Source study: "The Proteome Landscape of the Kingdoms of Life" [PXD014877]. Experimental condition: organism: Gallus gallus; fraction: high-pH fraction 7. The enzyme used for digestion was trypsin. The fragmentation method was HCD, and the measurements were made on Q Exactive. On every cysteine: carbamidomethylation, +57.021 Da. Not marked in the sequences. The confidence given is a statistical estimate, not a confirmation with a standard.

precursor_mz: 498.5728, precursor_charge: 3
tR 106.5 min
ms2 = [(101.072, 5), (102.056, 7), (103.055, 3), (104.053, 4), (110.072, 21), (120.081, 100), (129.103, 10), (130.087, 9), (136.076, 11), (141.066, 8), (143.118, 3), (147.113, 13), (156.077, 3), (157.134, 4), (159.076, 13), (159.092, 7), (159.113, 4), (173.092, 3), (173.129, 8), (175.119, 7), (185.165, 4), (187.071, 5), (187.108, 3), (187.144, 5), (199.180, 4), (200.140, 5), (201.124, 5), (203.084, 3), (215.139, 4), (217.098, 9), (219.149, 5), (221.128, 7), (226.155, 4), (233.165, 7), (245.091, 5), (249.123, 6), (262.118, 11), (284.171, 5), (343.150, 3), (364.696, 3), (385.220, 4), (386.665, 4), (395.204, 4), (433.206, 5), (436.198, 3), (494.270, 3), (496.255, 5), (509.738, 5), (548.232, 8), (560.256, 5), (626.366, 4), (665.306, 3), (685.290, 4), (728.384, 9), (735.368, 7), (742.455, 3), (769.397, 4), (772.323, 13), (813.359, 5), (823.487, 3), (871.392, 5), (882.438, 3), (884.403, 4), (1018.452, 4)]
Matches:
#1 FNLTFVSHDGNDK: 99%
Modifications: none
Chemical formula: C66H96N18O22
Error: +1.3 ppm
Intensity explained: 55%
Bonds covered: 9 of 12
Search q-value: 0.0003
Neutral mass: 1492.697 Da
Peak assignments: 147.113 (y1), 433.206 (y4), 548.232 (y5), 685.290 (y6), 343.150 (y6++), 772.323 (y7), 386.665 (y7++), 871.392 (y8), 436.198 (y8++), 1018.452 (y9), 509.738 (y9++), 560.256 (y10++), 262.118 (b2), 129.103 (y1-H2O), 130.087 (y1-NH3), 245.091 (b2-NH3), 159.113 (VS-CO internal), 187.108 (VS internal), 187.144 (LT-CO internal), 215.139 (LT internal), 221.128 (TF-CO internal), 249.123 (TF internal), 110.072 (imm(H)), 120.081 (imm(F))